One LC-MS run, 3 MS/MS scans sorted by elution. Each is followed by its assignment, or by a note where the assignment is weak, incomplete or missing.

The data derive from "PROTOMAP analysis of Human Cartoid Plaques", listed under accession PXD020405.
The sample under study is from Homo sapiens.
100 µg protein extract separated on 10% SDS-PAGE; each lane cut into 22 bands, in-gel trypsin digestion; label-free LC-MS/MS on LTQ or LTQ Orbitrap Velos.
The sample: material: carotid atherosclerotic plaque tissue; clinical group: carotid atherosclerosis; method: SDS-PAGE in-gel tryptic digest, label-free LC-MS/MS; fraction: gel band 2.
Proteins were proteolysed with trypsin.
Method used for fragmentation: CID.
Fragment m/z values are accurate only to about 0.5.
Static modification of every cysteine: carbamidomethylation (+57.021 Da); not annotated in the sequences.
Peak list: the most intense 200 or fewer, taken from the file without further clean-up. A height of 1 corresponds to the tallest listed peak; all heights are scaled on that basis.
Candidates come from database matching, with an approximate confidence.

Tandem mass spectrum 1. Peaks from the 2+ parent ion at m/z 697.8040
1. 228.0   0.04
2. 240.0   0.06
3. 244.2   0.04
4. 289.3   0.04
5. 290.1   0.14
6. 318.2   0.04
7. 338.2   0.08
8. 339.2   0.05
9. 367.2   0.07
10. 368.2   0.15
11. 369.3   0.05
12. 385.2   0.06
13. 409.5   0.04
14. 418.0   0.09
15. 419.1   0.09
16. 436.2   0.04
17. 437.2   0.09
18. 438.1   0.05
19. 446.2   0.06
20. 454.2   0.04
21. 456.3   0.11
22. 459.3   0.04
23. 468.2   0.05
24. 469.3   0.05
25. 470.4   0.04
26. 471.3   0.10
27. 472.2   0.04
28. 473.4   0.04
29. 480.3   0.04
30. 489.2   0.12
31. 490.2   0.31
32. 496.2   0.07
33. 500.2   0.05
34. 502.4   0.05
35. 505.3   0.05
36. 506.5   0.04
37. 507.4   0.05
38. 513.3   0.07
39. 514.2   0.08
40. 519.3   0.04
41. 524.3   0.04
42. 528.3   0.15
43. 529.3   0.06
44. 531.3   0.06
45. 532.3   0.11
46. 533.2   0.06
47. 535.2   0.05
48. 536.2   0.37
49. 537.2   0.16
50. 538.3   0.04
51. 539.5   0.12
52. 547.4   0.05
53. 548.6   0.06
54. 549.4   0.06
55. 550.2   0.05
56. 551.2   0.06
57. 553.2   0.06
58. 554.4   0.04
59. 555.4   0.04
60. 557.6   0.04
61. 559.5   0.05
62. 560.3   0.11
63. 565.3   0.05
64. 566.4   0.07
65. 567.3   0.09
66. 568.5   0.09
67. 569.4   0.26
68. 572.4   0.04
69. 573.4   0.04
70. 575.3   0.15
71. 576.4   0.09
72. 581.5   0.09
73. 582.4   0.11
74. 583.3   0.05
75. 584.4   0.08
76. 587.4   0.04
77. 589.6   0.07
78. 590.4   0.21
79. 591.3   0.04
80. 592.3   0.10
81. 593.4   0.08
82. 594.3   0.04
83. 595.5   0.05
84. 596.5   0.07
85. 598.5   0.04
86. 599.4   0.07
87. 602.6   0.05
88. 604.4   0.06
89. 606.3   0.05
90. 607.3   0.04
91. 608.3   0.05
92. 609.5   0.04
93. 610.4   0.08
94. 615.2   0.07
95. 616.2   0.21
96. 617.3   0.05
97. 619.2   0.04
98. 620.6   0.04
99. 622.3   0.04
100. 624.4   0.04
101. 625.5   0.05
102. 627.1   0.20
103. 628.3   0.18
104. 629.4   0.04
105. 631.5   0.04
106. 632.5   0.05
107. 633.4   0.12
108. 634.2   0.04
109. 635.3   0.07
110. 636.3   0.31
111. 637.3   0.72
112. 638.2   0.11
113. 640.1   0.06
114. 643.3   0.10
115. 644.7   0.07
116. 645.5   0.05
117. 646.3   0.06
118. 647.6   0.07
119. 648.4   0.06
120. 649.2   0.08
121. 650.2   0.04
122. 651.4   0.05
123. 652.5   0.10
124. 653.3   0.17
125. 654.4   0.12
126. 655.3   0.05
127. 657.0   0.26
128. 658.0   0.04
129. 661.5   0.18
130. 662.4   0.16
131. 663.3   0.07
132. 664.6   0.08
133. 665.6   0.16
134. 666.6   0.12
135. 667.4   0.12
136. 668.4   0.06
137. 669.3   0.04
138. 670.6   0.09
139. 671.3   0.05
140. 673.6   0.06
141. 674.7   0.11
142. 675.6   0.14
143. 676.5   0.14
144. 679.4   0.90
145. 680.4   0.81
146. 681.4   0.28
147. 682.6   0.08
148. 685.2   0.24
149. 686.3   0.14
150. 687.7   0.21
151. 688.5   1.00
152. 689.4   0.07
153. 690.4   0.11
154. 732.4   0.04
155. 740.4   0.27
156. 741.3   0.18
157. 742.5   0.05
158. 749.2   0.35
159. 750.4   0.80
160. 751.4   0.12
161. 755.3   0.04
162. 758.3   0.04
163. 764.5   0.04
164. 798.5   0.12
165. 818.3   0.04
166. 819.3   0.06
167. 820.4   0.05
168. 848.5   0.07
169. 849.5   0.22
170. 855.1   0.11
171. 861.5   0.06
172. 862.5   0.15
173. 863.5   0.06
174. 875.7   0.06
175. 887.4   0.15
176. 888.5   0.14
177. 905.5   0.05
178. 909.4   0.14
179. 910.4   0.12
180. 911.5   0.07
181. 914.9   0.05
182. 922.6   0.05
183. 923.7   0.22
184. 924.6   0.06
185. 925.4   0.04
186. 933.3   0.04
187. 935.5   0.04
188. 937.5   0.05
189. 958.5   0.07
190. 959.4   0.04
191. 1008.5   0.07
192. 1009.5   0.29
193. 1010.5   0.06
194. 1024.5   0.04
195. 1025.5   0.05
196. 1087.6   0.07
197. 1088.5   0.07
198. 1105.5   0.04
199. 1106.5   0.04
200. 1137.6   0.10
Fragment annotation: 290.1 [y2], 368.2 [b3-H2O], 419.1 [y3], 490.2 [y4], 528.3 [b4-H2O], 569.4 [y9^2+], 619.2 [y5-H2O], 633.4 [y10^2+], 637.3 [y5], 638.2 [y5 isotope], 688.5 [prec-H2O^2+], 740.4 [b6-H2O], 750.4 [y6], 751.4 [y6 isotope], 758.3 [b6], 849.5 [y7], 887.4 [b7-H2O], 905.5 [b7], 958.5 [b8-H2O], 1009.5 [y8], 1010.5 [y8 isotope], 1105.5 [b9], 1137.6 [y9]
Proposed peptides:
- EQQCVIM[+15.9949]AEN[+0.9840]R (fairly confident)
Mods: oxidation on M7 and deamidation on N10
Chemical formula: C54H91N17O22S2
Residues the ladder does not order: N10-R11

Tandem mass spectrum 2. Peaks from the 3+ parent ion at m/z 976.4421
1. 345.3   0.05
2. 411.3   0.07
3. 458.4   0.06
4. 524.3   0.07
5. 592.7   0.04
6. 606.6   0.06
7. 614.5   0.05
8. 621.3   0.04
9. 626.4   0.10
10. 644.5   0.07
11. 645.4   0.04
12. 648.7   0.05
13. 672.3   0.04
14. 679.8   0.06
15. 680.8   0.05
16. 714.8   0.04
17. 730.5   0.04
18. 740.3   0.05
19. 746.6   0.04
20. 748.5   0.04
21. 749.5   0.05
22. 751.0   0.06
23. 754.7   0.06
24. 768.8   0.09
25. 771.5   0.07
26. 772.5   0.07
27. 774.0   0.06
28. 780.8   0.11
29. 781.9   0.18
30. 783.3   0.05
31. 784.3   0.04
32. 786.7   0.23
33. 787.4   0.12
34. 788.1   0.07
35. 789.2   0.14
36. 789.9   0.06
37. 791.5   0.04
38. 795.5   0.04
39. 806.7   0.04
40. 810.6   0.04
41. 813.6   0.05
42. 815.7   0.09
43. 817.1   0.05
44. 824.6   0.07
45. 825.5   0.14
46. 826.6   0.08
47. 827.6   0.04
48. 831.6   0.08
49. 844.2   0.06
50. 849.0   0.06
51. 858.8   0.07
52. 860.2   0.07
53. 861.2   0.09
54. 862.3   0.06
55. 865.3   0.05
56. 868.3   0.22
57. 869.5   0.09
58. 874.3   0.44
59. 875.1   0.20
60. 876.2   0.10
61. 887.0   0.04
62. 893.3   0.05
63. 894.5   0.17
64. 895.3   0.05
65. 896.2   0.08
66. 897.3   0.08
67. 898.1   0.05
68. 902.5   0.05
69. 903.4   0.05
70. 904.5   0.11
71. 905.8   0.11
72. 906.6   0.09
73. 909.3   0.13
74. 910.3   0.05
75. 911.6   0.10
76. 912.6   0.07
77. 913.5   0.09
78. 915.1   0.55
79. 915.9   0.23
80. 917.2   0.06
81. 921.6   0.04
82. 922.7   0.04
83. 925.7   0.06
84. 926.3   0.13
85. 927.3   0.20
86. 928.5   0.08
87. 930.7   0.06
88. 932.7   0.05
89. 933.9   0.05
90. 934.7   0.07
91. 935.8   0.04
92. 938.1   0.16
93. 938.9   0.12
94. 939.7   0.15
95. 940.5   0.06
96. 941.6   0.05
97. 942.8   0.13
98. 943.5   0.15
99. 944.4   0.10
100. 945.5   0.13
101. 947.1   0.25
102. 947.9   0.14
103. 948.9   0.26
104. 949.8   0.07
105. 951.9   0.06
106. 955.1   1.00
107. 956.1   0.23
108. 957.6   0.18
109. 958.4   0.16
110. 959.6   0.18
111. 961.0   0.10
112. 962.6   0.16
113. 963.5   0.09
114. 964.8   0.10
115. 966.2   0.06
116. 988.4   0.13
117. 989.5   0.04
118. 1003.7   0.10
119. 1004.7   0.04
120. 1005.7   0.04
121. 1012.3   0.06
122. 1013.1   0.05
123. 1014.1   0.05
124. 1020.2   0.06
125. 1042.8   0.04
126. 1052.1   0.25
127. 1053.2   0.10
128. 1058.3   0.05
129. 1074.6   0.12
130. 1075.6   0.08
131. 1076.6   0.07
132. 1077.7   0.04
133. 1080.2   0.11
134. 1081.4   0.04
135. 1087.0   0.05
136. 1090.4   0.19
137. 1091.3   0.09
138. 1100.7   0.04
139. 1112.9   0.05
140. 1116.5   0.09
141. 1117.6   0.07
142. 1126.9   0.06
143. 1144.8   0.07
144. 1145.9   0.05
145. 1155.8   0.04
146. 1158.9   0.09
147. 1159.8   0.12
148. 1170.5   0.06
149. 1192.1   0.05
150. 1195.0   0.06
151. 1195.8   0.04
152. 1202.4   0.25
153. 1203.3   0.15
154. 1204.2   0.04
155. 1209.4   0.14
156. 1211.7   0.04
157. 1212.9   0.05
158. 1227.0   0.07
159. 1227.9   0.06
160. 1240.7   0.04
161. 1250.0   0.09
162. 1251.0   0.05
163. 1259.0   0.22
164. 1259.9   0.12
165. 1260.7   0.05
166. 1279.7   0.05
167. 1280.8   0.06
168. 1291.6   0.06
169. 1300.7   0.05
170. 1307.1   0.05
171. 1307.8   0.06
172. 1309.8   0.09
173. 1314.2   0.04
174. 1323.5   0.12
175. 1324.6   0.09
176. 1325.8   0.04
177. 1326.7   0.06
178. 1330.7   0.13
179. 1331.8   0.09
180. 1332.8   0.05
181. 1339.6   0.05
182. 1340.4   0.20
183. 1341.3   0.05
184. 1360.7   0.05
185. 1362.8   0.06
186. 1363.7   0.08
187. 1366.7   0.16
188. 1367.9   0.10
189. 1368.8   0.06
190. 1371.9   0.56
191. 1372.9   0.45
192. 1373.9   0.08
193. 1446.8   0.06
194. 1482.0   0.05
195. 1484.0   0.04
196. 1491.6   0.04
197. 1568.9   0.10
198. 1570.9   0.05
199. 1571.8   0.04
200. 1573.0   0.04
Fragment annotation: 524.3 [b5], 748.5 [b7], 780.8 [b15^2+], 787.4 [b8-H2O], 825.5 [y7], 826.6 [y7 isotope], 904.5 [b9], 915.1 [y24^3+], 927.3 [y15^2+], 988.4 [y8], 989.5 [y8 isotope], 1003.7 [b10 or y17-H2O^2+], 1052.1 [b19^2+], 1074.6 [b11], 1075.6 [b11 isotope], 1090.4 [y19^2+], 1158.9 [y20^2+], 1202.4 [y21^2+], 1209.4 [b22^2+], 1211.7 [b12], 1259.0 [b23^2+ or y22^2+], 1309.8 [b24^2+], 1323.5 [y23^2+], 1371.9 [y24^2+]
Proposed peptides:
- SPPEISHGVVAHM[+15.9949]SDSYQ[+0.9840]YGEEVTYK (fairly confident)
Mods: oxidation on M13 and deamidation on Q18
Chemical formula: C128H187N31O46S
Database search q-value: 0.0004
Residues the ladder does not order: S1-P2, E4-I5, G8-V9, V10-A11, M13-D15, S16-Q18, G20-E22, V23-T24, Y25-K26

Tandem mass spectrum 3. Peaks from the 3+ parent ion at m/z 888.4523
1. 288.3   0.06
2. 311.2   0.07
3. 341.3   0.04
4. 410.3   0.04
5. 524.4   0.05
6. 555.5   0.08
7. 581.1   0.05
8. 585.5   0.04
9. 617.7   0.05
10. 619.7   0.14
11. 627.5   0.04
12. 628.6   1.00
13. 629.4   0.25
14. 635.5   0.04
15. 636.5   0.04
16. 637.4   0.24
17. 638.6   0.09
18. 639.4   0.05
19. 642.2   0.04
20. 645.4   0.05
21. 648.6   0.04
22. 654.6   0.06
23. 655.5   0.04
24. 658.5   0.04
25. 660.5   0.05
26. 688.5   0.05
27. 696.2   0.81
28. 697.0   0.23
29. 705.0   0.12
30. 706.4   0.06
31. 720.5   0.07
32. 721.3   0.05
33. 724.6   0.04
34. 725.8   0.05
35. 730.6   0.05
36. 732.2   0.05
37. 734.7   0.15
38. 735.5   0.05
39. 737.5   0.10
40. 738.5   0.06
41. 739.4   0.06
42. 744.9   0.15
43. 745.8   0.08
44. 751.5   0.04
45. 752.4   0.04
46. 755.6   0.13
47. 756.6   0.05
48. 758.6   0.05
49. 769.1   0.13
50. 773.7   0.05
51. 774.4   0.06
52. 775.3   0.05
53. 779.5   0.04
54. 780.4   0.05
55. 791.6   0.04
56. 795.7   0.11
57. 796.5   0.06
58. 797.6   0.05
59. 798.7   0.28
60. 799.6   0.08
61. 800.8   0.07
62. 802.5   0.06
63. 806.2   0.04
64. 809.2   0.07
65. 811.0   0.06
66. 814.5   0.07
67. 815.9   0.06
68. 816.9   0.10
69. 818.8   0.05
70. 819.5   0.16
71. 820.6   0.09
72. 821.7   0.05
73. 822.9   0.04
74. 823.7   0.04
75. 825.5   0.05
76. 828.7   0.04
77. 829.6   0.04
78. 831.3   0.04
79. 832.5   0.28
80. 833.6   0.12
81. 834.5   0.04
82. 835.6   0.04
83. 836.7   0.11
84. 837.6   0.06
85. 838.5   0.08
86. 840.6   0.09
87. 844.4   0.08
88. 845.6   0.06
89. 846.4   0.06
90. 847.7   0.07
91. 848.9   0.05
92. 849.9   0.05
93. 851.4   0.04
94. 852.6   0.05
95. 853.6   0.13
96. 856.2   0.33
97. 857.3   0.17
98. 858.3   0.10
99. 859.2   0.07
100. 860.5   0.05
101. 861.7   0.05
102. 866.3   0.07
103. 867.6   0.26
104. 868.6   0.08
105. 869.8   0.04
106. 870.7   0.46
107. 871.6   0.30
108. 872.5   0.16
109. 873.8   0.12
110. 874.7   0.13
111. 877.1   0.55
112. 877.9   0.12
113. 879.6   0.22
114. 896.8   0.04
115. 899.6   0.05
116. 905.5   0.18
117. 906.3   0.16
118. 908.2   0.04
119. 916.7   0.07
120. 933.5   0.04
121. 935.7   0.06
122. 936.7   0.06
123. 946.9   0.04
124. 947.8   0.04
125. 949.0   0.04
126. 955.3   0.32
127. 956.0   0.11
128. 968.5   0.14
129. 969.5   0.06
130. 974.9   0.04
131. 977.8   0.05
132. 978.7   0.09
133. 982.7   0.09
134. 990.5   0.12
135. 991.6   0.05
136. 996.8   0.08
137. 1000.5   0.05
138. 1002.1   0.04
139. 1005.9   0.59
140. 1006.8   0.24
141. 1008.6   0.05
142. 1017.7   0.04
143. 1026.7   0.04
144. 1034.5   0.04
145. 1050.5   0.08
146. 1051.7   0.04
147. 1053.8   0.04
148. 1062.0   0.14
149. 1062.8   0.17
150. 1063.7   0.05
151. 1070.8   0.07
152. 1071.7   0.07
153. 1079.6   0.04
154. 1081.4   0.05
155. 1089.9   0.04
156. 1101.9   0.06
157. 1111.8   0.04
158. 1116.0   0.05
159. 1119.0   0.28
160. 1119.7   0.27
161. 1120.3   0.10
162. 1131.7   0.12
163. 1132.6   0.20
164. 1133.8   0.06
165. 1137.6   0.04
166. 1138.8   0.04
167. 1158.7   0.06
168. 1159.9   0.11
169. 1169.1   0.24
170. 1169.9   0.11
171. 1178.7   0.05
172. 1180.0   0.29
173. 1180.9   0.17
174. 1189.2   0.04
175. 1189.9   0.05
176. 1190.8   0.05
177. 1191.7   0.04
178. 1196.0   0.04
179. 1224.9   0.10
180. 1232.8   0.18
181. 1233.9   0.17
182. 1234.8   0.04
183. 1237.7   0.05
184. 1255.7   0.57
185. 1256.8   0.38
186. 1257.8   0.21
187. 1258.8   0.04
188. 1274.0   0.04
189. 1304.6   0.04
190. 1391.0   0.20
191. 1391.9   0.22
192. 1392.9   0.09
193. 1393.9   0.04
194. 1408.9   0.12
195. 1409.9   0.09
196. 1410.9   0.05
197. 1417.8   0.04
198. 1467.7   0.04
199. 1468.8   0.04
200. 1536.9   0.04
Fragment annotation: -
Proposed peptides: no reliable match